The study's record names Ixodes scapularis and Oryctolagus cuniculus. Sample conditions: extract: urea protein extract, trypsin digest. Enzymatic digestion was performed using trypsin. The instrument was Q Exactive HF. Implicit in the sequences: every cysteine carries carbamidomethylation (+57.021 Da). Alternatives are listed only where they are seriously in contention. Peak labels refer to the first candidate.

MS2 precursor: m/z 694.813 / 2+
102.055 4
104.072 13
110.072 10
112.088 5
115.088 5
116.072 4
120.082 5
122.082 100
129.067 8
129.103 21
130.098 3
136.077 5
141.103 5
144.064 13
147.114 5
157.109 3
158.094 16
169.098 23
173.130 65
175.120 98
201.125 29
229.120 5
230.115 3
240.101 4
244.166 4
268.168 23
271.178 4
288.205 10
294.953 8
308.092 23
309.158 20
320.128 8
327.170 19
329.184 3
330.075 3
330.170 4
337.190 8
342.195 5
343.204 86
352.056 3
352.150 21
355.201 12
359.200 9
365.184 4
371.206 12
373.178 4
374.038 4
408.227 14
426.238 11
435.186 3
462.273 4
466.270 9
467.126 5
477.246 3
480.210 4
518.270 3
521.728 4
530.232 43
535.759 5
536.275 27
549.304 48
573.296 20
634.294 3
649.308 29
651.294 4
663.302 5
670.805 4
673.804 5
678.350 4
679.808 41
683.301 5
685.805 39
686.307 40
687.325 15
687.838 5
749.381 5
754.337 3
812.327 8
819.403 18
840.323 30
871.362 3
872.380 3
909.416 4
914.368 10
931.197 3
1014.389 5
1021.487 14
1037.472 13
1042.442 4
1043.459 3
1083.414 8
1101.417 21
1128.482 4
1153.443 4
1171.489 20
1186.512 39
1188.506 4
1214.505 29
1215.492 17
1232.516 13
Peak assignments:
mz,ion
175.120,y1
288.205,y2
462.273,y4
549.304,y5
678.350,y6
749.381,y7
909.416,y8
1037.472,y9
1188.506,y10
651.294,y11++
201.125,b2
352.150,b3
480.210,b4
840.323,b7
1014.389,b9
1101.417,b10
1214.505,b11
157.109,y1-H2O
158.094,y1-NH3
271.178,y2-NH3
1083.414,b10-H2O
173.130,a2
812.327,a7
1186.512,a11
685.805,precursor-H2O++
686.307,precursor-NH3++
102.055,imm. E
112.088,imm. R-NH3
Leading candidate: SIEQCAESSSLR plus a sodium ion in place of a proton (+21.982 Da), site not determined
Confidence: 0.90